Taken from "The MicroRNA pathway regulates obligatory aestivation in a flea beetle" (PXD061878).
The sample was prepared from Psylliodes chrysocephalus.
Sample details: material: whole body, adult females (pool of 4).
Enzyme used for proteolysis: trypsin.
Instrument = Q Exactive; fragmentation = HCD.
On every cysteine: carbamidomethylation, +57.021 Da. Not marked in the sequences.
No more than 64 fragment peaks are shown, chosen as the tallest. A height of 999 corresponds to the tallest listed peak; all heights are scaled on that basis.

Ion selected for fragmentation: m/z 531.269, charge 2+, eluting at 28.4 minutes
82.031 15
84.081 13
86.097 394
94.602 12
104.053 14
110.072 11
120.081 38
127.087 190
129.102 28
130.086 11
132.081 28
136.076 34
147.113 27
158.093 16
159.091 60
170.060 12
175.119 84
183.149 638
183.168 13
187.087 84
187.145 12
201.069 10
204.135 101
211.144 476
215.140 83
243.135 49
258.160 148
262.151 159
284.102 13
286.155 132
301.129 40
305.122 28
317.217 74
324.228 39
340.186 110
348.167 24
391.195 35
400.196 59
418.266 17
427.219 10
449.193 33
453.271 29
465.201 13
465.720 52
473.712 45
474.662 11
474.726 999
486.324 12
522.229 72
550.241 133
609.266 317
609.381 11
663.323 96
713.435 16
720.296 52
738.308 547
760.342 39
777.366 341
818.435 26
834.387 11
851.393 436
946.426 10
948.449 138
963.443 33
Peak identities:
175.119,y1 +R
262.151,y2 +S
391.195,y3 +E
522.229,y4 +M
609.266,y5 +S
738.308,y6 +E
851.393,y7 +L
948.449,y8 +P
474.726,y8^2
211.144,b2 +LP
324.228,b3 +L
453.271,b4 +E
158.093,y1-NH3
720.296,y6-H2O
465.720,y8-H2O^2
183.149,a2
215.140,internal LE-CO
243.135,internal LE
340.186,internal PLE
427.219,internal PLES
86.097,L/I immonium
104.053,M immonium
Interpretation: LPLESMESR
Est. probability: 99%
Other contenders: -
Mods: none
Elemental formula: C44H76N12O16S
Calculated mass: 1060.5223 Da
Cleavages seen: 8 of 8
Protein: NADH dehydrogenase [ubiquinone] 1 beta subcomplex subunit 8, mitochondrial (PSYICH_LOCUS11089, A0A9P0CZ06)
Species: Psylliodes chrysocephalus
Measured neutral mass: 1060.523 Da